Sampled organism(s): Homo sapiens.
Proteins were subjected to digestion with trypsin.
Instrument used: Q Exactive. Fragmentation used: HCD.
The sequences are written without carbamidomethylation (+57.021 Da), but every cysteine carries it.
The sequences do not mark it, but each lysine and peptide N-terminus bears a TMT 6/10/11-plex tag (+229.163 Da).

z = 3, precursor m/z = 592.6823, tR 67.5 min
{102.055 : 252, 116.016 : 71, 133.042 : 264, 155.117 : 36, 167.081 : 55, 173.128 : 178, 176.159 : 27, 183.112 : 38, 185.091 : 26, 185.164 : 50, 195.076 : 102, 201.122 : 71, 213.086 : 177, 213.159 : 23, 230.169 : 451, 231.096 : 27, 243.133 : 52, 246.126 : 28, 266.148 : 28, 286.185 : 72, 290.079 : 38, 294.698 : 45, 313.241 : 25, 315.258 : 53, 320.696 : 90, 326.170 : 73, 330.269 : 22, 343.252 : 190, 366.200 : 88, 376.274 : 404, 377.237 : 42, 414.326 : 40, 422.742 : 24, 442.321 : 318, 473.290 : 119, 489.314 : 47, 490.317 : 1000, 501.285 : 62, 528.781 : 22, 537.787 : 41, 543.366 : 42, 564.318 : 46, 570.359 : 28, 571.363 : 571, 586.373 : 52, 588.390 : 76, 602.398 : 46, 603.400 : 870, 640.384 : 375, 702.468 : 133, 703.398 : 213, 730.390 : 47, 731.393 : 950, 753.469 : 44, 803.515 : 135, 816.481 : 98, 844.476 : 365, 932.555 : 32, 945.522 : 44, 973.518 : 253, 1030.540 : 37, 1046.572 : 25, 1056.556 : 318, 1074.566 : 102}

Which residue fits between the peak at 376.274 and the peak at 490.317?
For a gap of 114.043, the match is asparagine (N), with residue mass 114.043.

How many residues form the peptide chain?
It contains 11 residues.

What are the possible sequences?
- LVECLETVLNK (secure, 99%)

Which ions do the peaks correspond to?
376.274	y1 +K
490.317	y2 +N
603.400	y3 +L
702.468	y4 +V
803.515	y5 +T
932.555	y6 +E
343.252	b1 +L
442.321	b2 +V
571.363	b3 +E
731.393	b4 +C
844.476	b5 +L
973.518	b6 +E
1074.566	b7 +T
473.290	y2-NH3
586.373	y3-NH3
1056.556	b7-H2O
315.258	a1
414.326	a2
543.366	a3
703.398	a4
816.481	a5
945.522	a6
1046.572	a7
173.128	int(TV-CO)
183.112	int(TV-H2O)
185.164	int(VL-CO)
201.122	int(TV)
213.086	int(ET-H2O)
213.159	int(VL)
231.096	int(ET)
243.133	int(LE)
290.079	int(EC)
102.055	Imm-E
133.042	Imm-C(cam)
230.169	intact tag

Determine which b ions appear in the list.
b1, b2, b3, b4, b5, b6 and b7.

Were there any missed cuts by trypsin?
No missed cleavages.

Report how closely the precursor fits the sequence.
The error is -1.0 ppm, given a calculated m/z of 592.6829.

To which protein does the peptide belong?
AP-2 complex subunit alpha-1 (AP2A1, O95782), residues 280 to 290.